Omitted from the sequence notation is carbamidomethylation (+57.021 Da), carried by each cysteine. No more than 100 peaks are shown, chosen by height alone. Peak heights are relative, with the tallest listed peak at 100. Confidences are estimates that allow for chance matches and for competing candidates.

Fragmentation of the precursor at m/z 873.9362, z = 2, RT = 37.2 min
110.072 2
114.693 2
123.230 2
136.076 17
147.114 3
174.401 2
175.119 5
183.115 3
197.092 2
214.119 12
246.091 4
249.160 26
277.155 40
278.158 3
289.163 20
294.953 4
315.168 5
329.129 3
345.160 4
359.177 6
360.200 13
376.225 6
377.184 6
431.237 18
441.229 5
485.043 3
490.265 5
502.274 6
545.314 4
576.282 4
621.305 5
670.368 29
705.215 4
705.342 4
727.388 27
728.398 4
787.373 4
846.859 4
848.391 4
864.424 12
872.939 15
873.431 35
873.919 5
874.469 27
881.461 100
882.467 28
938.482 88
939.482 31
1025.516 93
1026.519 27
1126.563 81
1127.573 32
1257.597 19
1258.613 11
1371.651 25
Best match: LYVNMTSGPGGPAAAAGGR
Confidence: near certain, 99%
Monoisotopic mass: 1745.8519 Da | Intensity explained: 83%
Annotated peaks:
y1 175.12
y3 289.16
y4 360.20
y5 431.24
y6 502.27
y8 670.37
y9 727.39
y11 881.46
y11(2+) 441.23
y12 938.48
y13 1025.52
y14 1126.56
y15 1257.60
y16 1371.65
b2 277.16
b3 376.23
b4 490.27
b5 621.31
b8-H2O 848.39
a2 249.16
VN internal 214.12
NM internal 246.09
VNM internal 345.16
YVN internal 377.18
immonium Y 136.08
b2 isotope 278.16
y9 isotope 728.40
y11 isotope 882.47
y12 isotope 939.48
y13 isotope 1026.52
y14 isotope 1127.57

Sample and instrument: Species sampled: Homo sapiens. Fragmentation | HCD.